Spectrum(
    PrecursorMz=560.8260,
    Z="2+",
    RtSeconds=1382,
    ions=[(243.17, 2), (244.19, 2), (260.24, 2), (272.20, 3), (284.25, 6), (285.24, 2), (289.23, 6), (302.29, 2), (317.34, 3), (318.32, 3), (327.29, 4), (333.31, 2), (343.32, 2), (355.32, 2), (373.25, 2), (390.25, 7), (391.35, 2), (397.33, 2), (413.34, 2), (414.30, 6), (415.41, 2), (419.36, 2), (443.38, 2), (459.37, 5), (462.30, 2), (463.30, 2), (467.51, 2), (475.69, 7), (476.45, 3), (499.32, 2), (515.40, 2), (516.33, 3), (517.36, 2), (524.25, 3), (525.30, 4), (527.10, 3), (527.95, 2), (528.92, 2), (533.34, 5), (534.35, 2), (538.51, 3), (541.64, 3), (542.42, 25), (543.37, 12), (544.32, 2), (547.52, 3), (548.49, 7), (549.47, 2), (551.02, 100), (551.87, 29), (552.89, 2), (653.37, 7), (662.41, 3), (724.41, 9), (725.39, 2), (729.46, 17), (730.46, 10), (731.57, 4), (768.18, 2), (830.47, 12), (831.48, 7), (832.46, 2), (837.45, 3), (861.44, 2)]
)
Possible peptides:
* AVLIAGHPGTGK	95%
Modifications: none; Precursor mass error: -2.3 ppm; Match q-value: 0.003; Order not fixed by the main ion series: A1-L3, G6-H7, P8-K12
Peak annotations: [(724.41, "y8"), (653.37, "y7"), (284.25, "b3"), (459.37, "y5"), (837.45, "y9"), (662.41, "b7"), (725.39, "y8 isotope"), (397.33, "b4")]

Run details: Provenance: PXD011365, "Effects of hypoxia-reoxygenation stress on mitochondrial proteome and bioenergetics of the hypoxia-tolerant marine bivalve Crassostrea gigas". Sampled organism(s): Magallana gigas. Experimental condition: material: gill mitochondria; extract: phosphoprotein-enriched mitochondrial proteins. Digest: trypsin. Fragmentation mode: CID. MS2 resolution: low (0.5 m/z tolerance).